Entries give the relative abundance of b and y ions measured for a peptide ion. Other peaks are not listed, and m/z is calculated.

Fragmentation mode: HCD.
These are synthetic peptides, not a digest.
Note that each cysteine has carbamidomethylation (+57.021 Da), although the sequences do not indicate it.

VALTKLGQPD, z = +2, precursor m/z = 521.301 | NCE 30
1) [134.045,17%] <y1>
2) [171.113,47%] <b2>
3) [231.098,100%] <y2>
4) [284.197,6%] <b3>
5) [359.156,2%] <y3>
6) [385.245,4%] <b4>
7) [436.248,6%] <y8^2+>
8) [471.766,2%] <y9^2+>
9) [626.424,3%] <b6>
10) [657.357,16%] <y6>
11) [758.404,35%] <y7>
12) [811.504,20%] <b8>
13) [871.488,44%] <y8>
14) [942.525,19%] <y9>

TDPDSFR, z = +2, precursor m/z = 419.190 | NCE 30
1) [175.119,8%] <y1>
2) [217.082,24%] <b2>
3) [311.153,89%] <y5^2+>
4) [322.187,3%] <y2>
5) [409.219,46%] <y3>
6) [524.246,51%] <y4>
7) [621.299,100%] <y5>
8) [736.326,3%] <y6>

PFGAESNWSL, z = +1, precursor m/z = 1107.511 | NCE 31
1) [245.128,48%] <b2>
2) [302.150,70%] <b3>
3) [373.187,70%] <b4>
4) [502.230,100%] <b5>
5) [589.262,63%] <b6>
6) [703.305,72%] <b7>
7) [889.384,55%] <b8>
8) [976.416,15%] <b9>